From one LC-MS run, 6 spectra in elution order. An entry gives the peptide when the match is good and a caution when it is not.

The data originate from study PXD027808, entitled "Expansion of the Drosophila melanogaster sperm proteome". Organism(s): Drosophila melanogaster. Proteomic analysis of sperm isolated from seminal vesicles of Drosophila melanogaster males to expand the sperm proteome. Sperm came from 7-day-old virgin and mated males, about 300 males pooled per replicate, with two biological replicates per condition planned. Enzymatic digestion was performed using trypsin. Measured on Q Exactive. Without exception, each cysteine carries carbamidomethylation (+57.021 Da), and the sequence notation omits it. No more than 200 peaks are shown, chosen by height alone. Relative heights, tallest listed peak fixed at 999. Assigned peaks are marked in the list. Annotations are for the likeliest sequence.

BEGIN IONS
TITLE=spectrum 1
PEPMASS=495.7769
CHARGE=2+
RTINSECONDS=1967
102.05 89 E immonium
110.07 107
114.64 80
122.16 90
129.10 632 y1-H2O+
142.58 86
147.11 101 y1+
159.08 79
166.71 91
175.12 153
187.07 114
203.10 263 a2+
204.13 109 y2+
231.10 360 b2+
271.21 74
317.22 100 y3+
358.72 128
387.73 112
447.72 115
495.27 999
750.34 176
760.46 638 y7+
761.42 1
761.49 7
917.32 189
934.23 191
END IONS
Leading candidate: TETVKDLGK - medium, 80%

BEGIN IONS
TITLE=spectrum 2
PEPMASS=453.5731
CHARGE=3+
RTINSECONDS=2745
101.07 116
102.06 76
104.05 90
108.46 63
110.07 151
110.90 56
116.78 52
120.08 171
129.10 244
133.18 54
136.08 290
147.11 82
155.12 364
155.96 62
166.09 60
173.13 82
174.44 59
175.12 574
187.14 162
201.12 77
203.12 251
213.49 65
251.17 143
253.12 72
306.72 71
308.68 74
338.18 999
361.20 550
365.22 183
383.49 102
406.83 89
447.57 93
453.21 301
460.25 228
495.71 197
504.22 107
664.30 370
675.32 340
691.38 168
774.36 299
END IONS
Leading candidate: no confident match

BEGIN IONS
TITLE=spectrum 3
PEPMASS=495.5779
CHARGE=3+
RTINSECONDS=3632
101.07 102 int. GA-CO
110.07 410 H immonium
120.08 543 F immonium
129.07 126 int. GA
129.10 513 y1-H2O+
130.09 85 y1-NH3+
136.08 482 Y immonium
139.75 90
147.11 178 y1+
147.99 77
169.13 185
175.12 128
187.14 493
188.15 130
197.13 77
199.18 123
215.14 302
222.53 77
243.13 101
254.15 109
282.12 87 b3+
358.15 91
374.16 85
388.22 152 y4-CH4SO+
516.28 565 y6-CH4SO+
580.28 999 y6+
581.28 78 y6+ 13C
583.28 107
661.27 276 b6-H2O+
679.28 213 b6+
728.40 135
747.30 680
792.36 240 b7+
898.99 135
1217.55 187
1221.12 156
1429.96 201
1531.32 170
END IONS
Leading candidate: SGHFSYILGAGM[Oxidation]TK - fairly high, 90%
Modifications: oxidation on M12 | Error: -0.7 ppm | Bonds covered: 5 of 13

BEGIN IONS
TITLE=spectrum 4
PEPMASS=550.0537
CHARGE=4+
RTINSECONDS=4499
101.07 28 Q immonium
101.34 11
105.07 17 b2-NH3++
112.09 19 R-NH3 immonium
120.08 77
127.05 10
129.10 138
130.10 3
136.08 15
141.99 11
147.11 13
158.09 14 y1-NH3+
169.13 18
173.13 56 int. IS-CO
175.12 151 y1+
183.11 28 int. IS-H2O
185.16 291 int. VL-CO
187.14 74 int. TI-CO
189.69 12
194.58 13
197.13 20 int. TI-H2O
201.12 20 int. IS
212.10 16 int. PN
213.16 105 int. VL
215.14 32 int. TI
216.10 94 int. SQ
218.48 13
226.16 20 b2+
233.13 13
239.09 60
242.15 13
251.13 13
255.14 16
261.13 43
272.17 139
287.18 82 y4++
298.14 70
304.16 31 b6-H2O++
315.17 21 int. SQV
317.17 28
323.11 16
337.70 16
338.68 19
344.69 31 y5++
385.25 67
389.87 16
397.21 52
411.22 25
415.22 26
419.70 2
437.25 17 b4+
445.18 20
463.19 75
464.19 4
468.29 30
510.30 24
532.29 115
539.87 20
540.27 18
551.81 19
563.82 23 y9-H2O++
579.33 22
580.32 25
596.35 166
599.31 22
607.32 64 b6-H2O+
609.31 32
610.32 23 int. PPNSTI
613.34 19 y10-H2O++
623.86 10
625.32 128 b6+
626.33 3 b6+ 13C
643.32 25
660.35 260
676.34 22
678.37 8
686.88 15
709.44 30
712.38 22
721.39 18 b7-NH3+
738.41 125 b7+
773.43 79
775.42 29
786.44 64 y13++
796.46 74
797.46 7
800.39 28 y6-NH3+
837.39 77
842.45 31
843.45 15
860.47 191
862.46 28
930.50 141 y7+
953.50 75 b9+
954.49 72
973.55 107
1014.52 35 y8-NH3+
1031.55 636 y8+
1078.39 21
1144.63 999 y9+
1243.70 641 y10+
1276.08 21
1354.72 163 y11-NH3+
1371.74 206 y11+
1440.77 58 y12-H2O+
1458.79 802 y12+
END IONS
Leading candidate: KPPNSTISQVLTIEDELRR at M+1 - fairly high, 90%
Modifications: none | Bonds covered: 12 of 18

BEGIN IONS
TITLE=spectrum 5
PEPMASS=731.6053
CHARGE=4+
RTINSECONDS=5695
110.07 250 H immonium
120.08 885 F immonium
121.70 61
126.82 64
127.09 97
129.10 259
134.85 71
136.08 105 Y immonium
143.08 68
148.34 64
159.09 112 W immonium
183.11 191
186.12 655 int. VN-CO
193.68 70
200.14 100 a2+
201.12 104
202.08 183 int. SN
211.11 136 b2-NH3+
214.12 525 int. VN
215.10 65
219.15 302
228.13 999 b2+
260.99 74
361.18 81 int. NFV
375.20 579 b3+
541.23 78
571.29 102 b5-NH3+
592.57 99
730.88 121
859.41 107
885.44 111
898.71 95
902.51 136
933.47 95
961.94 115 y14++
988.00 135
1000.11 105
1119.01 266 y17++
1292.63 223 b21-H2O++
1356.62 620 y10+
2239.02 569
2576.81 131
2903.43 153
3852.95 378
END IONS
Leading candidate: LNFVNVSNIENWHPFYFLETHM[Oxidation]R - low, 60%

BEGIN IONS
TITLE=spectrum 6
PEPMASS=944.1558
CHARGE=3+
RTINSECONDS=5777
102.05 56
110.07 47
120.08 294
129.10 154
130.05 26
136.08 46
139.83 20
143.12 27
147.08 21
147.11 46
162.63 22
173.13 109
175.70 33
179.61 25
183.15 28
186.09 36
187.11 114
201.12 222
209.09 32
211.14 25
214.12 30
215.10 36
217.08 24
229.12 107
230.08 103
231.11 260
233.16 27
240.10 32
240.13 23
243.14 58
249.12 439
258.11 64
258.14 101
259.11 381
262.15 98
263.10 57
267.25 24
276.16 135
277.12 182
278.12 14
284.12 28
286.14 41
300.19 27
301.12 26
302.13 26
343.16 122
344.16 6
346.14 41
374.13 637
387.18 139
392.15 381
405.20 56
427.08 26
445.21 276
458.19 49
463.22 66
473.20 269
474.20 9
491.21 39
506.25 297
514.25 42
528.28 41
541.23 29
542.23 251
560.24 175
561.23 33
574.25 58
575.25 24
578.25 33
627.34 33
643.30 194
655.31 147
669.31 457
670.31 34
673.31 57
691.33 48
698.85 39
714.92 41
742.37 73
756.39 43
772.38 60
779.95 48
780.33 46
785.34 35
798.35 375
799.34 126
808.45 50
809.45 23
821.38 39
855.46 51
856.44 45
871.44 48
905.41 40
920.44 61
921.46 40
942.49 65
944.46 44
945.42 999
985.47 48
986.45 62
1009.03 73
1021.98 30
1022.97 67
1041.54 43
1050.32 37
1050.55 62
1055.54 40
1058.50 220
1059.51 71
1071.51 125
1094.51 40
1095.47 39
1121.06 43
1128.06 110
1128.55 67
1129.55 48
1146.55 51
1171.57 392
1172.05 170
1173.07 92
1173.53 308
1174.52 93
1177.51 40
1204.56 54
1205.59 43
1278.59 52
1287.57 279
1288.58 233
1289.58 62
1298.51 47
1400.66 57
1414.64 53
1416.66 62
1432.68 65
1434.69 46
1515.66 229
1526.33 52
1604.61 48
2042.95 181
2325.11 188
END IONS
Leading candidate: no peptide assigned
A peptide near this m/z would explain some peaks: EFDVSLVNKDGIDINDLFEYTEEK, 3+, precursor 944.79. Ions: y1+ at 147.11; y2+ at 276.16; b2+ at 277.12; b3+ at 392.15; y3+ at 405.20; y4+ at 506.25; b5+ at 578.25; y5+ at 669.31; b6+ at 691.33; y6+ at 798.35; y7+ at 945.42; y9+ at 1173.53; y10+ at 1287.57; y11+ at 1400.66; y17+ at 2042.95